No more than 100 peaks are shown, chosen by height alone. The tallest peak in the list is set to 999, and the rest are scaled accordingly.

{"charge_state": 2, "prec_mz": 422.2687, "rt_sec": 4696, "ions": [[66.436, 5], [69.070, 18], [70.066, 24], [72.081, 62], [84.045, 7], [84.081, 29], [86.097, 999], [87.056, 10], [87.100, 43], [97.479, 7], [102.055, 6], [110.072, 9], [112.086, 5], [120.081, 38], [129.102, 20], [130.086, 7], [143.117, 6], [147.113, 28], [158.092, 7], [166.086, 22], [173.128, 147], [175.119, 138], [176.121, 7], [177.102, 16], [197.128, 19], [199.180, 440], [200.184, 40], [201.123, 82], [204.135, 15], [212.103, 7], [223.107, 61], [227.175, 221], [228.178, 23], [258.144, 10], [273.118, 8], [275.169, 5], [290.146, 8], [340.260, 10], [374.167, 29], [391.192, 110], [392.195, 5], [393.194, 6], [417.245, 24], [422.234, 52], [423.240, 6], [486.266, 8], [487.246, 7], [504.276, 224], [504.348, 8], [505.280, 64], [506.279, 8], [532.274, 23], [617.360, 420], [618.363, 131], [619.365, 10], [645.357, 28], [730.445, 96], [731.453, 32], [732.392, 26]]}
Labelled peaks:
mz,ion
86.10,imm L/I
199.18,a2
617.36,y5
504.28,y4
227.18,b2
175.12,y1
618.36,y5 M+1
391.19,y3
730.45,y6
505.28,y4 M+1
87.10,imm L/I M+1
200.18,a2 M+1
731.45,y6 M+1
374.17,y3-NH3
228.18,b2 M+1
340.26,b3
619.37,y5 M+2
506.28,y4 M+2
290.15,y2
486.27,y4-H2O
273.12,y2-NH3
487.25,y4-NH3
158.09,y1-NH3
176.12,y1 M+1
392.20,y3 M+1
112.09,imm R-NH3
Proposed sequence: ILIITDR (prob. 0.98)
Elemental formula: C38H70N10O11
Theoretical neutral mass: 842.5226 Da
Precursor error: +0.3 ppm
Intensity explained: 79%
Cleavages seen: 6 of 6
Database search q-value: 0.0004
Neutral mass: 842.523 Da
Order not shown by the fragments: none
Likely interfering peptide: LSIDIER, charge 2, m/z 423.24; its peaks: b2 201.12, y3 417.25, y4 532.27, y5 645.36, y6 732.39

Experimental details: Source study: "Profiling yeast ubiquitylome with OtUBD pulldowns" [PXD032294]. Sample source (organism): Saccharomyces cerevisiae. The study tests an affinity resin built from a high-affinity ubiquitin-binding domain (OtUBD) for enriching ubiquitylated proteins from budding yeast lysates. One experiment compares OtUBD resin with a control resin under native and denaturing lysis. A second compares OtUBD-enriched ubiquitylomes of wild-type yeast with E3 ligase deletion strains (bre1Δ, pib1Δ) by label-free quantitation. Sample conditions: material: whole cell lysate, affinity pulldown eluate; medium: YPD; time: mid-exponential phase. Proteolysis: trypsin. Instrument used: Q Exactive.